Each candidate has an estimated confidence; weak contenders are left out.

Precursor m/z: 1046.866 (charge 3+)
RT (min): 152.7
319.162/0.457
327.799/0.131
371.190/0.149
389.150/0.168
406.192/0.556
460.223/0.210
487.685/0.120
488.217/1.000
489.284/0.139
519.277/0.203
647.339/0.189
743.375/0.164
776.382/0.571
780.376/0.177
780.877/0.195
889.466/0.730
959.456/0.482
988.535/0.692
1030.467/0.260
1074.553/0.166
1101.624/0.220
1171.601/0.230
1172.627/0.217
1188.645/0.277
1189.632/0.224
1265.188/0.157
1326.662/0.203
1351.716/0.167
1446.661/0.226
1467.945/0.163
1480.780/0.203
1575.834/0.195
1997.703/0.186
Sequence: VGEMAPPNAYTVTDLVEYSIVIEQLSN[Deamidated]GK
Estimated confidence: highly likely
Could also be: none in contention
Modified residues: deamidation on N27; Calculated mass: 3137.5478 Da; Share of listed intensity explained: 63%; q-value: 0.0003; Source protein: Dolichyl-diphosphooligosaccharide--protein glycosyltransferase 48 kDa subunit (Ddost, Q3UG68); Organism: Mus musculus; Order not shown by the fragments: V1-A5, P6-Y10, T11-D14, L15-E17, N27-K29
Annotation: 488.217 (b5+), 889.466 (y8+), 988.535 (y9+), 776.382 (y7+), 406.192 (y4+), 319.162 (y3+), 1188.645 (y11+), 1030.467 (b10+), 1446.661 (b14+), 1101.624 (y10+), 460.223 (a5+), 519.277 (y5+), 647.339 (y6+), 389.150 (GEMA internal), 1351.716 (y12+)

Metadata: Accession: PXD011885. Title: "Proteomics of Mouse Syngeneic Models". The analysed material came from Mus musculus. Recorded for this sample: strain: A20; tumor type: B cell lymphoma; extract: membrane-enriched fraction. Enzymatic digestion was performed using trypsin. Peptides were fragmented with HCD and the spectra were recorded on Q Exactive.